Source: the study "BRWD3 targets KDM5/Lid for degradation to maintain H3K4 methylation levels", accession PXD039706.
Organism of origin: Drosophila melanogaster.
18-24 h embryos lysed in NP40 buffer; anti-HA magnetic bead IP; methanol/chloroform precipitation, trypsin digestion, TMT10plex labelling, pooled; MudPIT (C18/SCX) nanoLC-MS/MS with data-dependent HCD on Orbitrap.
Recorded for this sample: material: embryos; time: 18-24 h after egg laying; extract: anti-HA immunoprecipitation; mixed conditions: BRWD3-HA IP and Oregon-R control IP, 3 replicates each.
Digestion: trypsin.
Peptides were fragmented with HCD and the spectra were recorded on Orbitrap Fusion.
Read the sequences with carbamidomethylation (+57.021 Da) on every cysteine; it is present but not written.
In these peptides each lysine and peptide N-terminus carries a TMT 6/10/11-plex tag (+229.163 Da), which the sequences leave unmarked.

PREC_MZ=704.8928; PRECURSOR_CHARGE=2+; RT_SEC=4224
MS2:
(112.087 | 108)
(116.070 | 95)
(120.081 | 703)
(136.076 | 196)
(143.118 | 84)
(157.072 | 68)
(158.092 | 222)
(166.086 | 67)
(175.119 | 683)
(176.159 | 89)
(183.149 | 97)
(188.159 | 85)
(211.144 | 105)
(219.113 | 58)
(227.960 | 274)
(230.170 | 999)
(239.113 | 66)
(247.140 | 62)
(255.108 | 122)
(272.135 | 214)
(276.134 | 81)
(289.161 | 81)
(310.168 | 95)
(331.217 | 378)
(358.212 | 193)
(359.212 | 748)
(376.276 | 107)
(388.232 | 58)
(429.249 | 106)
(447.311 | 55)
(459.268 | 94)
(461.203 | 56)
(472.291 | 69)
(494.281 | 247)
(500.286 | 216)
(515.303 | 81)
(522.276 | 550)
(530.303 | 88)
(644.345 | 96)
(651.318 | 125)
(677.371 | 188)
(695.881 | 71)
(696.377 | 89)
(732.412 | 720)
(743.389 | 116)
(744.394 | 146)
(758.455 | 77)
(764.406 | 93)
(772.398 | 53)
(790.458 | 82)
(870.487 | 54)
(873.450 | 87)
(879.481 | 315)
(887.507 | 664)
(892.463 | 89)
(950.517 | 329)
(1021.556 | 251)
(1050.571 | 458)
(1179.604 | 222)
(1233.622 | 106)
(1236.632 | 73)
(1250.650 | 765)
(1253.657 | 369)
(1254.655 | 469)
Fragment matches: 175.119 -> y1+ | 289.161 -> y2+ | 388.232 -> y3+ | 459.268 -> y4+ | 530.303 -> y5+ | 677.371 -> y6+ | 790.458 -> y7+ | 887.507 -> y8+ | 1050.571 -> y9+ | 359.212 -> b1+ | 522.276 -> b2+ | 732.412 -> b4+ | 879.481 -> b5+ | 950.517 -> b6+ | 1021.556 -> b7+ | 158.092 -> y1-NH3+ | 272.135 -> y2-NH3+ | 870.487 -> y8-NH3+ | 331.217 -> a1+ | 494.281 -> a2+ | 695.881 -> parent-H2O++ | 696.377 -> parent-NH3++ | 183.149 -> internal PL-CO | 211.144 -> internal PL | 219.113 -> internal FA | 358.212 -> internal PLF | 429.249 -> internal PLFA | 500.286 -> internal PLFAA | 112.087 -> imm. R-NH3 | 120.081 -> imm. F | 136.076 -> imm. Y | 230.170 -> tag ion
Top hit: EYPLFAAVNR (0.99)
Modifications: only the fixed ones | Precursor mass error: -0.2 ppm | Explained intensity: 68% | Bonds covered: 9 of 9 | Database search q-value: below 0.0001 | From protein: Dipeptidase B, isoform A (Dip-B, Q9VFQ9) | Residues: 215-224 | Measured neutral mass: 1407.771 Da | Order taken from the database: none